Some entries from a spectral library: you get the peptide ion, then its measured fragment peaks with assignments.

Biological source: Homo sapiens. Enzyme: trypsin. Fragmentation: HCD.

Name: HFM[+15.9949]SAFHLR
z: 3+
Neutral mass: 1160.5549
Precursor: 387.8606
m/z       Intensity Annotation
105.816   0.03
110.072   1.00      immonium H
120.081   0.50      immonium F
125.502   0.03
129.103   0.04
162.690   0.03
175.119   0.20      y1
193.016   0.03
214.087   0.04
217.194   0.04
257.140   0.18      a2
285.135   0.05      b2
288.204   0.17      y2
303.178   0.05
325.104   0.03
326.938   0.03
339.354   0.04
355.071   0.20
357.121   0.03
393.193   0.03
394.478   0.03
394.499   0.06
394.514   0.03
408.105   0.03
425.262   0.19      y3
449.161   0.03
473.931   0.03
501.193   0.03      b4-18
515.855   0.03
519.204   0.04      b4
533.440   0.03
539.242   0.04
553.321   0.05
572.330   0.19      y4
594.474   0.03
724.090   0.07
730.402   0.04      y6
737.310   0.03      b6
1097.306  0.04
END
Reliability: confident